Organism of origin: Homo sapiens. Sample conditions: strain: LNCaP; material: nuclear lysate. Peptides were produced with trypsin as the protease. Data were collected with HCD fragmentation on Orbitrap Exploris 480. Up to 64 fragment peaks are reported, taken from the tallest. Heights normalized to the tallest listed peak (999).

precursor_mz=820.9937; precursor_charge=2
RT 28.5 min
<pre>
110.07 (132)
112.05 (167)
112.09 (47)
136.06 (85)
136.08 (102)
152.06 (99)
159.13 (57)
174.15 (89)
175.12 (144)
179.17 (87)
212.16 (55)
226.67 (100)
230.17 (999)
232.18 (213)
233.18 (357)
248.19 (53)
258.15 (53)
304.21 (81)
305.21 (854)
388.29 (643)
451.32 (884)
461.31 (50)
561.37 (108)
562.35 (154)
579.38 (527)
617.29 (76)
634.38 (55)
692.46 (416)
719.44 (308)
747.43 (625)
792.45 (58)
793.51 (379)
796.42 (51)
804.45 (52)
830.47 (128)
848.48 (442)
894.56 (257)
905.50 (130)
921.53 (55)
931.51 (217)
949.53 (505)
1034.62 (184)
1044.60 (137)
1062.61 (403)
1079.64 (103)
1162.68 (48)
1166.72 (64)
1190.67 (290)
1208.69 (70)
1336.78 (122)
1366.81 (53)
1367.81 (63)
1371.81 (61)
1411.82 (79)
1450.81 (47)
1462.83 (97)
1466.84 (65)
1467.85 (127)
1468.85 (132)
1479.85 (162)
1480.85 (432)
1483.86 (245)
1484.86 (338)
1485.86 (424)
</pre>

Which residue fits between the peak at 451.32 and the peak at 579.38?
Subtraction gives 128.06, which matches the residue mass of glutamine (Q) (128.06).

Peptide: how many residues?
Length: 9 residues.

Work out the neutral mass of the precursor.
Computed: 1639.973 Da. Method: (m/z − 1.00728) × 2.

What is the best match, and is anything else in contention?
[+42.0106]-ASNK[+304.2071]TTLQK[+304.2071] [confident]

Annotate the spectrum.
- 305.21: whole tag
- 451.32: y1
- 561.37: y2-H2O
- 562.35: y2-NH3
- 579.38: y2
- 634.38: int(SNK[+304.2071])
- 692.46: y3
- 719.44: a4
- 747.43: b4
- 793.51: y4
- 830.47: b5-H2O
- 848.48: b5
- 894.56: y5
- 921.53: a6
- 931.51: b6-H2O
- 949.53: b6
- 1034.62: a7
- 1044.60: b7-H2O
- 1062.61: b7
- 1162.68: a8
- 1190.67: b8